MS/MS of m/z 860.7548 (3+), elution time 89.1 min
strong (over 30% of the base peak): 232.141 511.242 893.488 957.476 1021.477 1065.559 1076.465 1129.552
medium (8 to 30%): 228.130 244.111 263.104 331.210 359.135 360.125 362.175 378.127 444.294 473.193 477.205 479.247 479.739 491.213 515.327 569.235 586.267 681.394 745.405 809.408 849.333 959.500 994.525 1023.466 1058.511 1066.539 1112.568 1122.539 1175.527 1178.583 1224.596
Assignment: INDGWLDFDVVIATPDM[Oxidation]M[Oxidation]ALVGR
Confidence: fairly high
Modifications: oxidation on M17 and oxidation on M18
Chemical formula: C114H178N28O36S2
Explained intensity: 55%
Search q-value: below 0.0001
Protein match: Large ribosomal subunit protein uL1 (rplA, P66095)
Position in protein: 104-126
Taxon: Streptococcus pneumoniae
Precursor neutral mass: 2579.243 Da
Annotation: 232.141 y(2) | 331.210 y(3) | 444.294 y(4) | 515.327 y(5) | 809.408 y(7) | 1021.477 y(9) | 511.242 y(9)^2 | 1122.539 y(10) | 586.267 b(5) | 1076.465 b(9) | 1175.527 b(10) | 745.405 y(7)-CH4SO | 957.476 y(9)-CH4SO | 479.247 y(9)-CH4SO^2 | 569.235 b(5)-NH3 | 359.135 internal-DGW | 360.125 internal-PDM[Oxidation] | 378.127 internal-DFD | 491.213 internal-LDFD

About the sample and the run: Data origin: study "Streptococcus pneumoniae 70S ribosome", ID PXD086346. Sample organism: Streptococcus pneumoniae TIGR4. Experimental condition: strain: TIGR4; material: purified 70S ribosome; extract: in-gel trypsin digest, three gel slices. The peptides come from proteins digested with trypsin. Instrument for these spectra: Q Exactive HF.